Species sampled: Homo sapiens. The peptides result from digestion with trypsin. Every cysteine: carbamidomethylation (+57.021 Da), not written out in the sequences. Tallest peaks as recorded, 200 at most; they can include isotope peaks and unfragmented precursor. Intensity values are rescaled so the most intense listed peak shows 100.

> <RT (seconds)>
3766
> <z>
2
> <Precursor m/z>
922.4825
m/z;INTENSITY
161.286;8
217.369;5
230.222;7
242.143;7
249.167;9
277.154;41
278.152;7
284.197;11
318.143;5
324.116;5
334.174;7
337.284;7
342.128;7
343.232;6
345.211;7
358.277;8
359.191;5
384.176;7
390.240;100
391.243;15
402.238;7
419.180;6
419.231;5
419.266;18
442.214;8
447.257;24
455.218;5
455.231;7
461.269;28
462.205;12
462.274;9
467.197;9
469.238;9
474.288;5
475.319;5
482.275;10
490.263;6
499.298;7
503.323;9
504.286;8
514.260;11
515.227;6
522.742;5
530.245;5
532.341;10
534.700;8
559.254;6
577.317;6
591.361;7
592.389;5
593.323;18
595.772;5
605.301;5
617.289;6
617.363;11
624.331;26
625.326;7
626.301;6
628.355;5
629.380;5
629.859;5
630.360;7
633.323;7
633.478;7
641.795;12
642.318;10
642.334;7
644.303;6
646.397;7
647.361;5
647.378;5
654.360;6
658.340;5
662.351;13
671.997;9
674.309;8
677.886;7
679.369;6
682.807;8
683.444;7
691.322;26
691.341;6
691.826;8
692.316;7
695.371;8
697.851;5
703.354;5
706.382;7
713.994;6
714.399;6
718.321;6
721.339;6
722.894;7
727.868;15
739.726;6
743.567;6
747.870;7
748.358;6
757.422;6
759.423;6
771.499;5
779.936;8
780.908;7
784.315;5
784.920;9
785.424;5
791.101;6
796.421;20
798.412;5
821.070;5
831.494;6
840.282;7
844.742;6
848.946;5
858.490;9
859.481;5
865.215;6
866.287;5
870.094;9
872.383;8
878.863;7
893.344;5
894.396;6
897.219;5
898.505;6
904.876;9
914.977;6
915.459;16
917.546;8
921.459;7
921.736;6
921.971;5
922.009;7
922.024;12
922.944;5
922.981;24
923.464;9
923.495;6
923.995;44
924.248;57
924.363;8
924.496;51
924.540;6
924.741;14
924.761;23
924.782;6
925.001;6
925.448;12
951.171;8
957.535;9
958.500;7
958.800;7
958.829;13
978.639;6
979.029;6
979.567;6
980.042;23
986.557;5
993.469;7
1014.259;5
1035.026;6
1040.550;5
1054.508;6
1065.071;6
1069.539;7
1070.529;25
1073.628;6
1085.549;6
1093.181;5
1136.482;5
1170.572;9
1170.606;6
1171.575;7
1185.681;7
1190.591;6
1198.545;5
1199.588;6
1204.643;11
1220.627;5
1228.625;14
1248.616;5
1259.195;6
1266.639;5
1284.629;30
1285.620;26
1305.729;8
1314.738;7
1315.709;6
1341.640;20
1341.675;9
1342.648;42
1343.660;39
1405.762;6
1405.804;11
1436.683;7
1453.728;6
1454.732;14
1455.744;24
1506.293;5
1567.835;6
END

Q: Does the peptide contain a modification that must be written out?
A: No, nothing to report.

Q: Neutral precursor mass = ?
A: First m/z − 1.00728, then × 2: 1842.950 Da.

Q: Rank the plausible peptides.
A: IYILGGGTSWTAYSLNK
Est. probability: 99%

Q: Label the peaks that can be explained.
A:
390.240	b3
277.154	b2
1284.629	y12
461.269	y4
624.331	y5
447.257	YILG internal
1455.744	y14 isotope
1341.640	y13
796.421	y7
391.243	b3 isotope
727.868	y14++
1454.732	y14
284.197	ILG internal
617.363	b6
1170.572	y10
503.323	b4
462.274	y4 isotope
695.371	y6
1171.575	y10 isotope
1069.539	y9
757.422	b8-H2O
1567.835	y15
1220.627	b12
605.301	y11-H2O++

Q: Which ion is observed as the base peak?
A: m/z 390.240 represents b3, namely the first 3 residues (IYI), charge 1+.